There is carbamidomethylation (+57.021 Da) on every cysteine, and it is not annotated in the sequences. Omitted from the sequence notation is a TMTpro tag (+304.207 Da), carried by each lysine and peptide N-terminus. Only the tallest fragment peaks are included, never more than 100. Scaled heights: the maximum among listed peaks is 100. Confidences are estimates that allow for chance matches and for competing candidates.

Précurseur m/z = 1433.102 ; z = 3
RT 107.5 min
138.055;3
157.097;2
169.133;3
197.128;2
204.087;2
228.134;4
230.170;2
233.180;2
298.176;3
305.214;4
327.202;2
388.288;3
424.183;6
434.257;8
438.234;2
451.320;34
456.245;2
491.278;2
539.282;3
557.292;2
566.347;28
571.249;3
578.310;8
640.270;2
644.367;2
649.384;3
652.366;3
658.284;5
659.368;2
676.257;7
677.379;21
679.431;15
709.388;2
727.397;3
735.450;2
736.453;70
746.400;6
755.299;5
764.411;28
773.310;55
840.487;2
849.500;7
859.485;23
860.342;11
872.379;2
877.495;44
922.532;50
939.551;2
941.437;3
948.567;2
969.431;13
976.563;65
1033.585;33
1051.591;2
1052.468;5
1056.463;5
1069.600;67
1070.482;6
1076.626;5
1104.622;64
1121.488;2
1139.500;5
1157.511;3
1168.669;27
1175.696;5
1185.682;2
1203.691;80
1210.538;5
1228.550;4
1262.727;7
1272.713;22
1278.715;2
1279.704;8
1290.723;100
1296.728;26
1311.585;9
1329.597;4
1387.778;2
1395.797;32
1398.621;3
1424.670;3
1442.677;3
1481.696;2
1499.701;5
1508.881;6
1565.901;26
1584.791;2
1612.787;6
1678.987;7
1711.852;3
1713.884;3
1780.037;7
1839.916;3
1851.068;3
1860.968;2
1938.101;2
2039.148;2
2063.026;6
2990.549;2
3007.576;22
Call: EGSVSIVGAVSPPGGDFSDPVTSATLGIVQVFWGLDK
Confidence in the match: secure
Mods: only the fixed ones; Elemental formula: C183[13C]14H308N42[15N]4O60; Calculated mass: 4296.2815 Da; Bonds covered: 31 of 36; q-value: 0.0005; Protein's organism: Rattus norvegicus; Observed mass: 4296.284 Da; Order not fixed by the main ion series: P13-D16, S18-D19, P20-V21
Ions assigned:
* 451.320 = y1+
* 566.347 = y2+
* 679.431 = y3+
* 736.453 = y4+
* 922.532 = y5+
* 1069.600 = y6+
* 1168.669 = y7+
* 1296.728 = y8+
* 1395.797 = y9+
* 1508.881 = y10+
* 1565.901 = y11+
* 1678.987 = y12+
* 1780.037 = y13+
* 1851.068 = y14+
* 1938.101 = y15+
* 2039.148 = y16+
* 3007.576 = y26+
* 434.257 = b1+
* 491.278 = b2+
* 578.310 = b3+
* 677.379 = b4+
* 764.411 = b5+
* 877.495 = b6+
* 976.563 = b7+
* 1033.585 = b8+
* 1104.622 = b9+
* 1203.691 = b10+
* 1290.723 = b11+
* 1387.778 = b12+
* 1713.884 = b16+
* 1860.968 = b17+
* 2063.026 = b19+
* 1051.591 = y6-H2O+
* 1278.715 = y8-H2O+
* 1279.704 = y8-NH3+
* 2990.549 = y26-NH3+
* 659.368 = b4-H2O+
* 746.400 = b5-H2O+
* 859.485 = b6-H2O+
* 1185.682 = b10-H2O+
* 1272.713 = b11-H2O+
* 649.384 = a4+
* 849.500 = a6+
* 948.567 = a7+
* 1076.626 = a9+
* 1175.696 = a10+
* 1262.727 = a11+
* 157.097 = internal-VG
* 169.133 = internal-PV-CO
* 197.128 = internal-PV
* 228.134 = internal-VQ
* 298.176 = internal-PVT
* 327.202 = internal-VQV
* 424.183 = internal-PPGGD
* 456.245 = internal-PVTSA
* 557.292 = internal-PVTSAT
* 571.249 = internal-PPGGDF
* 305.214 = intact tag

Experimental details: The material is from Rattus norvegicus. Conditions of this sample: material: hippocampus; time: aged (70 weeks old at start); tmt mix: ethanol gavage and water gavage rats; fraction: 5. The protease here was trypsin. The mass spectrometer used for acquisition was Q Exactive HF.